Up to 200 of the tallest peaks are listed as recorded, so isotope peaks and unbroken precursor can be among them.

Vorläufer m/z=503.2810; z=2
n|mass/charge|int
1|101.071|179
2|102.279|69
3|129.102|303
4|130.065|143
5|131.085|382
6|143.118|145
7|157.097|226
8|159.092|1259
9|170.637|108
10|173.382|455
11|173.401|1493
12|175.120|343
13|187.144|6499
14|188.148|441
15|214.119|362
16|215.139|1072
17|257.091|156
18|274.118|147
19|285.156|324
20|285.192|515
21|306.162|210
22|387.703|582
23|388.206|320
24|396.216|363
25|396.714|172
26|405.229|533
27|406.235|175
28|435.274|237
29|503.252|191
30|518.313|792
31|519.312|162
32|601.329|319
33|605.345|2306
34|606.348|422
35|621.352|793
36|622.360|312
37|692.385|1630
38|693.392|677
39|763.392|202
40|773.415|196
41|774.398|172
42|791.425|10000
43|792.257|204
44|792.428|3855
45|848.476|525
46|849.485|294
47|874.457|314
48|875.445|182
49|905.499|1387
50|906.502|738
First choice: TIWSLVMR (confidence 0.99)
Modified residues: none | Calculated mass: 1004.5477 Da | Error: -0.3 ppm | Bonds covered: 6 of 7 | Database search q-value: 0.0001 | Protein: Transport permease protein (yadH, A0A0D8FVH8) | Protein positions: 18-25 | Stretches of unproven order: T1-I2
Peak labels:
- 159.092: imm. W
- 175.120: y1
- 187.144: a2
- 188.148: a2 13C
- 215.139: b2
- 274.118: WS internal
- 306.162: y2
- 387.703: y6-NH3++
- 388.206: y6-NH3++ 13C
- 396.216: y6++
- 405.229: y3
- 406.235: y3 13C
- 518.313: y4
- 519.312: y4 13C
- 601.329: b5
- 605.345: y5
- 606.348: y5 13C
- 773.415: y6-H2O
- 774.398: y6-NH3
- 791.425: y6
- 792.428: y6 13C

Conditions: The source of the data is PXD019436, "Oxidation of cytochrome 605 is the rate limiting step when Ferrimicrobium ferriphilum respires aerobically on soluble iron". Sample species: Ferrimicrobium acidiphilum DSM 19497. Experimental condition: run type: fraction series; strain: DSM 19497; material: cells; fraction: basic reverse phase fraction 05. Enzymatic digestion was performed using trypsin. MS2 spectra: HCD, acquired on Orbitrap Fusion.